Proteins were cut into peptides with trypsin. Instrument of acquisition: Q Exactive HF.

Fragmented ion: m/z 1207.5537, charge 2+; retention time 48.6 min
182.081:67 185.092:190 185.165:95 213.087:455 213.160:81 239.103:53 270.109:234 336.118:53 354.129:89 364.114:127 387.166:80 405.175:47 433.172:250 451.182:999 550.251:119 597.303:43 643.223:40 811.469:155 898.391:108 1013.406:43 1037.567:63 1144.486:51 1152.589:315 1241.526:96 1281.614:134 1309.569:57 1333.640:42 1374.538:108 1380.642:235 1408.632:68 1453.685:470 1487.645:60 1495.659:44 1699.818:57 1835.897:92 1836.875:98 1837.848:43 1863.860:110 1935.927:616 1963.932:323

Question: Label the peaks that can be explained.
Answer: y1 at 182.081; y2 at 239.103; y3 at 354.129; y4 at 451.182; y5 at 550.251; b2 at 213.160; b7 at 811.469; b9 at 1037.567; b10 at 1152.589; b13 at 1453.685; b17 at 1963.932; y3-H2O at 336.118; y4-H2O at 433.172; a2 at 185.165; a17 at 1935.927; int(PD-CO) at 185.092; int(PD) at 213.087; int(PDG) at 270.109; int(PEDEGD) at 643.223

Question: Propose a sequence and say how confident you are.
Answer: LVIDDVRPEDEGDYTFVPDGY
Reliability: 99%

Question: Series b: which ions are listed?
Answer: b2, b7, b9, b10, b13 and b17.

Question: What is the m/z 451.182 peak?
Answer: It is y4 at m/z 451.182: the last 4 residues (PDGY), charge 1+.

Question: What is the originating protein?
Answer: Myosin-binding protein C, fast-type (Mybpc2, Q5XKE0), residues 490 to 510.